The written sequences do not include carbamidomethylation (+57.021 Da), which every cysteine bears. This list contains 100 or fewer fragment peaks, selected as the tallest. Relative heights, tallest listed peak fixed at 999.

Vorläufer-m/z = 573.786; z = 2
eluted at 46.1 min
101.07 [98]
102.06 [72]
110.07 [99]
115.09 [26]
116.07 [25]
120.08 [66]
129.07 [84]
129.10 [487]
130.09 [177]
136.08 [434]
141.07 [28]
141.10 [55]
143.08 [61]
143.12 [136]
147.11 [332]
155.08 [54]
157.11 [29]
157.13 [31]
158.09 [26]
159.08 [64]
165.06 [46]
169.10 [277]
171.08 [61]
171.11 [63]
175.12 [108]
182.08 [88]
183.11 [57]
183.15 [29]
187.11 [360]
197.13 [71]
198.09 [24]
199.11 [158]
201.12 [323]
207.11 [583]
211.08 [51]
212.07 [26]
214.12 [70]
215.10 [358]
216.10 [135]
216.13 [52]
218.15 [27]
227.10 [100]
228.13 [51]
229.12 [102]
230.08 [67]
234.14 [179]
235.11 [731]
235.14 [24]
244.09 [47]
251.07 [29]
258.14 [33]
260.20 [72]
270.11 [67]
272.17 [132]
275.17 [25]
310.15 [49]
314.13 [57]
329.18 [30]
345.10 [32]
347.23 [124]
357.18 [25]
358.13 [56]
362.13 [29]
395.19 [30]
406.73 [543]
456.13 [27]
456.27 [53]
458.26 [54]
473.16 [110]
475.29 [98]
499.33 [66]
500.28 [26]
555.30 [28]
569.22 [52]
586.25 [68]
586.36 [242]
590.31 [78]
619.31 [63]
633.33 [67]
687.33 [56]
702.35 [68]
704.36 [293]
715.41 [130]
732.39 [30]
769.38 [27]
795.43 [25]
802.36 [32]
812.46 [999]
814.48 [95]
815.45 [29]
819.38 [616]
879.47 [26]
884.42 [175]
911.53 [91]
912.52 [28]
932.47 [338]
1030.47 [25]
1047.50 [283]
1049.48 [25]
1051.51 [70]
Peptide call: VDIDNDQLSK
P(correct): 99%
Molecular formula: C47H79N13O20
Calculated monoisotopic mass: 1145.5564 Da
Intensity explained: 34%
Backbone bonds with an ion: 9 of 9
Protein match: Thioredoxin domain-containing protein (D9Q98_001082, A0A9D4U0T0)
Protein positions: 93-102
Taxon: Chlorella vulgaris
Order not shown by the fragments: none
Fragment annotation:
| m/z | ion |
|---|---|
| 101.07 | Q immonium |
| 129.10 | y1-H2O+ |
| 130.09 | y1-NH3+ |
| 147.11 | y1+ |
| 187.11 | a2+ |
| 215.10 | b2+ |
| 216.13 | y2-H2O+ |
| 234.14 | y2+ |
| 329.18 | int. QLS |
| 345.10 | int. DND |
| 347.23 | y3+ |
| 357.18 | int. DQL |
| 358.13 | int. NDQ |
| 458.26 | y4-NH3+ |
| 473.16 | int. DNDQ |
| 475.29 | y4+ |
| 590.31 | y5+ |
| 687.33 | y6-NH3+ |
| 704.36 | y6+ |
| 802.36 | y7-NH3+ |
| 819.38 | y7+ |
| 932.47 | y8+ |
| 1030.47 | y9-NH3+ |
| 1047.50 | y9+ |
Another precursor seems to contribute: AYVPESVKPR [z=2] - y1+ 175.12, b2+ 235.11, y2+ 272.17, y4+ 499.33, y5+ 586.36, y6+ 715.41, y7+ 812.46, y8+ 911.53

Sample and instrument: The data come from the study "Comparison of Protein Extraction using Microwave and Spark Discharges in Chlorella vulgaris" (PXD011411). Sample from Chlorella vulgaris. The sample: material: whole cells; treatment: spark discharge; extract: pellet; time: directly processed. Enzymatic digestion was performed using trypsin. Fragmentation: HCD; instrument: Q Exactive.